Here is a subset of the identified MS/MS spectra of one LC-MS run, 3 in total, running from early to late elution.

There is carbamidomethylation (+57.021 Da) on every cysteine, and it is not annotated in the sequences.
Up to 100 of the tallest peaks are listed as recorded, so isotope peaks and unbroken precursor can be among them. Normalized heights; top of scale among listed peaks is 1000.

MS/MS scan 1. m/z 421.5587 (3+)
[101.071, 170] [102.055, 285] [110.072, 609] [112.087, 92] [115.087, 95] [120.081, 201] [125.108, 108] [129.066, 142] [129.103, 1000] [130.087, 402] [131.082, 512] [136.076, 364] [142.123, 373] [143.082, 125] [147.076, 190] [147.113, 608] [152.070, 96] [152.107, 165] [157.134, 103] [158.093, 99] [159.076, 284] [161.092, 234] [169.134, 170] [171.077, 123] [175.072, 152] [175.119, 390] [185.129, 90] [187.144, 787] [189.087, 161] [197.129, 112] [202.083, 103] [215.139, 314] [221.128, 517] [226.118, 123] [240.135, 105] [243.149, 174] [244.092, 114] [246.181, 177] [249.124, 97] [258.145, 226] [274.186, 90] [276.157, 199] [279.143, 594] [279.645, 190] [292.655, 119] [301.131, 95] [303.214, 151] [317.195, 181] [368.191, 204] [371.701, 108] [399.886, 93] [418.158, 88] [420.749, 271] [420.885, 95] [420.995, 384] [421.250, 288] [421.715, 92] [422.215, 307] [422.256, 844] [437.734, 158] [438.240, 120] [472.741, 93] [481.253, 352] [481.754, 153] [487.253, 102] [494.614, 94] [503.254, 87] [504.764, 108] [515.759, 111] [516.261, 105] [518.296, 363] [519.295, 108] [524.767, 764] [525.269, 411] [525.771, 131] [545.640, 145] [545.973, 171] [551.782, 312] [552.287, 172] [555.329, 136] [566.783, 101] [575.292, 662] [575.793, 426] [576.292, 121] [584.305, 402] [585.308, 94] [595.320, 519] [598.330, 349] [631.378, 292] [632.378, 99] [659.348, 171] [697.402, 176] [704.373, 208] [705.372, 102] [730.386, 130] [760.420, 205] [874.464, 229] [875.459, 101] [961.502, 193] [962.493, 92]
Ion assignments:
147.113,y(1)
276.157,y(2)
518.296,y(4)
631.378,y(5)
760.420,y(6)
874.464,y(7)
437.734,y(7)^2
961.502,y(8)
481.253,y(8)^2
524.767,y(9)^2
575.292,y(10)^2
215.139,b(2)
129.103,y(1)-H2O
130.087,y(1)-NH3
258.145,y(2)-H2O
472.741,y(8)-NH3^2
515.759,y(9)-H2O^2
566.783,y(10)-NH3^2
197.129,b(2)-H2O
187.144,a(2)
418.158,int. SSNE
102.055,imm. E
481.754,y(8)^2 13C
516.261,y(9)-H2O^2 13C
519.295,y(4) 13C
525.269,y(9)^2 13C
525.771,y(9)^2 13C2
575.793,y(10)^2 13C
576.292,y(10)^2 13C2
632.378,y(5) 13C
Candidate sequences: {"LTSSNEINKEK": "confident"}
Source protein: SR-related and CTD-associated factor 8 (SCAF8, Q9UPN6)
Observed mass: 1261.654 Da

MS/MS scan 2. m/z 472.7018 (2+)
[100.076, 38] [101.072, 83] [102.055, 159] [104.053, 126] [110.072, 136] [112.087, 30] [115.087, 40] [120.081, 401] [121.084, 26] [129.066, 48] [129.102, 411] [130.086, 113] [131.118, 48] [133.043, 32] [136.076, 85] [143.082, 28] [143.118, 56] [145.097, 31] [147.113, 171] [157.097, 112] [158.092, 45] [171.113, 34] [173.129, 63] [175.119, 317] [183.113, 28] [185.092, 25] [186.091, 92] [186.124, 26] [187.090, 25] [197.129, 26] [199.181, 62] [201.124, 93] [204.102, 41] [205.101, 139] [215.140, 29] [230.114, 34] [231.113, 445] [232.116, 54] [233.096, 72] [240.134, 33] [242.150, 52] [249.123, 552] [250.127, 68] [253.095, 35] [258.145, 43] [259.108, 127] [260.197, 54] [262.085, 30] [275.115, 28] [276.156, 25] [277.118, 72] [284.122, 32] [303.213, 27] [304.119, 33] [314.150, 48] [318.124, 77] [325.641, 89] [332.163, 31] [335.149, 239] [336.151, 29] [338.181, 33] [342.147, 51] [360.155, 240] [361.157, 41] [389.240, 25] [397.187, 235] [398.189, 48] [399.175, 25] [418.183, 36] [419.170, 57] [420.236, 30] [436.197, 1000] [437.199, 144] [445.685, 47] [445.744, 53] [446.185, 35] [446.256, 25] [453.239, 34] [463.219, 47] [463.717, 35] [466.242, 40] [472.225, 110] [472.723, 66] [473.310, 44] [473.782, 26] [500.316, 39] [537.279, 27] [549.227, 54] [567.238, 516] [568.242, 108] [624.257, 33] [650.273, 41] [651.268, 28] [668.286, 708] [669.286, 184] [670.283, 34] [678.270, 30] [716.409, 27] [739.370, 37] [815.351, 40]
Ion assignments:
175.119,y(1)
335.149,y(2)
436.197,y(3)
567.238,y(4)
284.122,y(4)^2
668.286,y(5)
815.351,y(6)
277.118,b(2)
158.092,y(1)-NH3
318.124,y(2)-NH3
418.183,y(3)-H2O
419.170,y(3)-NH3
549.227,y(4)-H2O
275.115,y(4)-H2O^2
650.273,y(5)-H2O
325.641,y(5)-H2O^2
399.175,y(6)-H2O^2
259.108,b(2)-H2O
360.155,b(3)-H2O
102.055,a(1)
249.123,a(2)
205.101,int. TM-CO
233.096,int. TM
262.085,int. TC
104.053,imm. M
112.087,imm. R-NH3
120.081,imm. F
133.043,imm. C(cam)
121.084,imm. F 13C
250.127,a(2) 13C
336.151,y(2) 13C
361.157,b(3)-H2O 13C
437.199,y(3) 13C
568.242,y(4) 13C
669.286,y(5) 13C
Candidate sequences: {"EFTMTCR": "confident"}
Source protein: RISC-loading complex subunit TARBP2 (TARBP2, Q15633)
Observed mass: 943.389 Da

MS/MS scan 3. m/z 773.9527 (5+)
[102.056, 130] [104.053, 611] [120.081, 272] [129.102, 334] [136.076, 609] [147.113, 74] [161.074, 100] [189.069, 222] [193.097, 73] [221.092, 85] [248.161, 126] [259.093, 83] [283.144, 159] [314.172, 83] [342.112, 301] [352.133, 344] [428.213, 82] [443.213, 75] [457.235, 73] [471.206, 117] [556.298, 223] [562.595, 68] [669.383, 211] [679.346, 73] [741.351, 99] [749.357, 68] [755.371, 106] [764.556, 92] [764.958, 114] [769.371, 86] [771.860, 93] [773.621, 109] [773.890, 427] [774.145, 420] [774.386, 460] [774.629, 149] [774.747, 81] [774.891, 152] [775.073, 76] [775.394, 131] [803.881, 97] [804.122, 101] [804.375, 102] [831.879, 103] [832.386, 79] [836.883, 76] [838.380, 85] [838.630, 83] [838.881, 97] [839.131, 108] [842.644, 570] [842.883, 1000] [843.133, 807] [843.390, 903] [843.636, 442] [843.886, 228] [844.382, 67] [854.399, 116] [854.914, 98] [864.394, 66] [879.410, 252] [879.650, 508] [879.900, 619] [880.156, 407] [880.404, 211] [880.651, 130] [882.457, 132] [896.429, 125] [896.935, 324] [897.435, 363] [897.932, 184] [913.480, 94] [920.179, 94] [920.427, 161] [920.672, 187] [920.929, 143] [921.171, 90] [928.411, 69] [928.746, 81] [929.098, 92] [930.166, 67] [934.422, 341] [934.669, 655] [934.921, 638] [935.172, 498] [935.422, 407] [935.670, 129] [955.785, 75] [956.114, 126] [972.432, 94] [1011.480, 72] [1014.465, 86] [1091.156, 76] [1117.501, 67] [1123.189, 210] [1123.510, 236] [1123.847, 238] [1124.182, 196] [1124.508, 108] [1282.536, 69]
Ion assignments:
147.113,y(1)
248.161,y(2)
1282.536,y(11)
854.399,y(15)^2
741.351,y(20)^3
928.411,y(25)^3
1123.189,y(30)^3
189.069,b(2)
352.133,b(3)
129.102,y(1)-H2O
161.074,a(2)
102.056,imm. E
104.053,imm. M
120.081,imm. F
136.076,imm. Y
928.746,y(25)^3 13C
Candidate sequences: {"MGYFPTEEKSETDENSGKQPSKLDEDDSCSLLTK": "probable"}
Source protein: Claspin (CLSPN, Q9HAW4)
Observed mass: 3864.727 Da

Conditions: Sample: Homo sapiens. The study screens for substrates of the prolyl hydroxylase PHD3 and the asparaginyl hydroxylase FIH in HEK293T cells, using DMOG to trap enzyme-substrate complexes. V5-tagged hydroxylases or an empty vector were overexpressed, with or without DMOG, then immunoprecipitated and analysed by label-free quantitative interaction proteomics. Recorded for this sample: strain: HEK293T; medium: DMEM with 10% fetal calf serum and 2 mM glutamine; method: Q Exactive, HCD, label-free. Proteolysis: trypsin. Fragmentation was done with HCD.